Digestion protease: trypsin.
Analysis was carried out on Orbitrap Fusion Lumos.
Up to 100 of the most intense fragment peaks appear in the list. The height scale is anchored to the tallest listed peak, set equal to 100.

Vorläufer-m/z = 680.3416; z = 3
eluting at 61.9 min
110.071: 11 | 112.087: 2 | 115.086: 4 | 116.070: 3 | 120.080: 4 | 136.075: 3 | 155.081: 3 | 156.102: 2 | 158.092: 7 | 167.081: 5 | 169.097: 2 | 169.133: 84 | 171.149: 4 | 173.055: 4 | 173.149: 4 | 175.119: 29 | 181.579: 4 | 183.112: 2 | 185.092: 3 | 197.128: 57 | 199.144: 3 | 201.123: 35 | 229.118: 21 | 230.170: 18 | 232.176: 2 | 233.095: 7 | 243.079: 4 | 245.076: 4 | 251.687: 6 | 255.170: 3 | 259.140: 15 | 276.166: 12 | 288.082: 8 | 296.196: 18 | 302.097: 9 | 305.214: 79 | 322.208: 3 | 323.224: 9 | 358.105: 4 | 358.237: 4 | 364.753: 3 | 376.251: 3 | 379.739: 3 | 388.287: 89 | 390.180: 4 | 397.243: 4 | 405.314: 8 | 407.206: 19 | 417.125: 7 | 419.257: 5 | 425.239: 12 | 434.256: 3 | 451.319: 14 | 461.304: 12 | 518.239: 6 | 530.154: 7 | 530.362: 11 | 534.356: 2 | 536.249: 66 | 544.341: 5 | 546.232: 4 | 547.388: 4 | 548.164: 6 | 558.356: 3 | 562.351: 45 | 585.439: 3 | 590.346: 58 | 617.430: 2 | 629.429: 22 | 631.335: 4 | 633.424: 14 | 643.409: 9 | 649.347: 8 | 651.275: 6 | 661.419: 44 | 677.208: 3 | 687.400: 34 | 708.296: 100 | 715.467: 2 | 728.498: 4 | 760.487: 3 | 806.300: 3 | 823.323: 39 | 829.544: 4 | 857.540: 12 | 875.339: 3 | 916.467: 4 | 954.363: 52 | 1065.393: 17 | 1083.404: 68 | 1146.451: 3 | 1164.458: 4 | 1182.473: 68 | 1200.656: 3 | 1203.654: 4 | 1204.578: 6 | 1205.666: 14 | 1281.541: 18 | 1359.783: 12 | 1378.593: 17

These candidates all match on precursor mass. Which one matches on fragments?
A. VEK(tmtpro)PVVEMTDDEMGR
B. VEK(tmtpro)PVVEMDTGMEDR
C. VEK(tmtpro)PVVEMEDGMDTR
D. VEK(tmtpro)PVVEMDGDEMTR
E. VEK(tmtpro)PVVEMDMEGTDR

D, sequence VEK(tmtpro)PVVEMDGDEMTR. For the b and y ions, the match counts are 11 for A, 12 for B, 12 for C, 16 for D and 12 for E.

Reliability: very strong
Ions assigned: immonium R-NH3 = 112.087, y1-NH3 = 158.092, internal PV-CO = 169.133, internal VV-CO = 171.149, internal DG = 173.055, y1 = 175.119, internal PV = 197.128, internal VV = 199.144, a2 = 201.123, b2 = 229.118, internal MT = 233.095, internal DE = 245.076, y2-NH3 = 259.140, y2 = 276.166, internal DGD = 288.082, internal PVV = 296.196, internal GDE = 302.097, intact tag = 305.214, b3-H2O^2 = 322.208, b4^2 = 379.739, y3-NH3 = 390.180, y3 = 407.206, internal DGDE = 417.125, internal PVVE = 425.239, y4-H2O = 518.239, internal K(tmtpro)P = 530.362, internal EK(tmtpro)-CO = 534.356, y4 = 536.249, internal EK(tmtpro)-H2O = 544.341, internal EK(tmtpro) = 562.351, internal K(tmtpro)PV = 629.429, a3 = 633.424, b3-H2O = 643.409, y5 = 651.275, b3 = 661.419, y6 = 708.296, internal K(tmtpro)PVV = 728.498, y7-NH3 = 806.300, y7 = 823.323, a5 = 829.544, b5 = 857.540, y8 = 954.363, y9-H2O = 1065.393, y9 = 1083.404, y10-H2O = 1164.458, y10 = 1182.473, y11 = 1281.541, y12 = 1378.593